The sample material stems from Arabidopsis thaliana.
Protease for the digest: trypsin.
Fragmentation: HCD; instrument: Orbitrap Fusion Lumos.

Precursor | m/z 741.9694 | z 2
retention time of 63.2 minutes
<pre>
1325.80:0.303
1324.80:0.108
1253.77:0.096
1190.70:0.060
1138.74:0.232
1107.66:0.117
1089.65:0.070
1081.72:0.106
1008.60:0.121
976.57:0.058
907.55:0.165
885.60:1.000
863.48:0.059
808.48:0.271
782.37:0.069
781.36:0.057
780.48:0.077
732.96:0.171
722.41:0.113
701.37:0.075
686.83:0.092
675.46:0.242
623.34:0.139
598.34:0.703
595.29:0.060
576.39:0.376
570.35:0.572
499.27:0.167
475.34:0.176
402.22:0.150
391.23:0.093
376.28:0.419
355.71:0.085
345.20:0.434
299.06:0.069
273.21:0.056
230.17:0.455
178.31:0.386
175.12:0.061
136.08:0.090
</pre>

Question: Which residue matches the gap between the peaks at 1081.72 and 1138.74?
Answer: The two peaks differ by 57.02; this matches glycine (G), residue mass 57.02.

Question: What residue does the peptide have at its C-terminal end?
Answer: K, that is, lysine.

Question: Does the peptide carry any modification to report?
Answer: Yes, the peptide carries a TMT 6/10/11-plex tag on the N-terminus and a TMT 6/10/11-plex tag on K10.

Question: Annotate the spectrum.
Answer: 230.17 -> cleaved tag | 345.20 -> b1 | 376.28 -> y1 | 402.22 -> b2 | 475.34 -> y2 | 499.27 -> b3 | 570.35 -> a4 | 576.39 -> y3 | 598.34 -> b4 | 675.46 -> y4 | 732.96 -> precursor-H2O++ | 780.48 -> a6 | 808.48 -> b6 | 885.60 -> y6 | 907.55 -> b7 | 1008.60 -> b8 | 1081.72 -> y8 | 1089.65 -> b9-H2O | 1107.66 -> b9 | 1138.74 -> y9

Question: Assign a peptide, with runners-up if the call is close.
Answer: [TMT6plex]-DGPVPIVTVK[TMT6plex]
Probability: 99%

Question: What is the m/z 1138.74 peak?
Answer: Ion: y9. m/z: 1138.74. Corresponds to the last 9 residues (GPVPIVTVK), charge 1+.

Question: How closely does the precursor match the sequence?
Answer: The theoretical m/z is 741.9684, which gives an error of +1.3 ppm.

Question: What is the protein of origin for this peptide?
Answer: Universal stress protein PHOS32 (PHOS32, Q8VYN9), residues 209 to 218 (shared; other genes: 1).

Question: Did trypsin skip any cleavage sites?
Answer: The peptide contains none.